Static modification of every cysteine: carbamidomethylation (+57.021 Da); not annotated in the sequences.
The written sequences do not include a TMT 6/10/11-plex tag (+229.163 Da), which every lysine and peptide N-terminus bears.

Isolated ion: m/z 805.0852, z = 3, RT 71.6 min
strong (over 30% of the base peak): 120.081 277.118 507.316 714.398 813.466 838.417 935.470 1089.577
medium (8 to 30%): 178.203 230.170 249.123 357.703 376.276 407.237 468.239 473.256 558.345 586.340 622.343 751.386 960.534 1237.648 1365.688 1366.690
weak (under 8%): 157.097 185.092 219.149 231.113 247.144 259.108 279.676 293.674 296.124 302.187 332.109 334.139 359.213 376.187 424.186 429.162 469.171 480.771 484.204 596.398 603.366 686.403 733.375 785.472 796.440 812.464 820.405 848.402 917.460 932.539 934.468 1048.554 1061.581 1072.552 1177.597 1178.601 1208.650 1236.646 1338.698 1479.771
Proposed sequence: ENIQVFEFELPSEDMK (0.99)
Mods: only the fixed ones
Mass error: +2.0 ppm
Share of listed intensity explained: 91%
Backbone bonds with an ion: 15 of 15
From protein: Aldo-keto reductase family 1, member C19 (Akr1c19, G3X9Y6)
Protein's organism: Mus musculus
Peak labels: 376.276: y1, 507.316: y2, 622.343: y3, 751.386: y4, 838.417: y5, 935.470: y6, 468.239: y6²⁺, 1048.554: y7, 1177.597: y8, 359.213: b1, 473.256: b2, 586.340: b3, 714.398: b4, 813.466: b5, 960.534: b6, 1089.577: b7, 1236.646: b8, 1365.688: b9, 733.375: y4-H2O, 820.405: y5-H2O, 917.460: y6-H2O, 796.440: b5-NH3, 1072.552: b7-NH3, 558.345: a3, 686.403: a4, 785.472: a5, 932.539: a6, 1061.581: a7, 1208.650: a8, 157.097: int PS-CO, 185.092: int PS, 219.149: int VF-CO, 247.144: int VF, 249.123: int FE-CO, 259.108: int FE-H2O, 277.118: int FE, 332.109: int SED, 376.187: int VFE, 424.186: int FEF, 429.162: int PSED, 120.081: immonium F, 230.170: cleaved tag, 1178.601: y8 M+1, 1237.648: b8 M+1, 1366.690: b9 M+1

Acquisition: Sample organism: Mus musculus. For digestion, trypsin was used. The mass spectrometer used was Orbitrap Fusion Lumos, with HCD as the fragmentation method.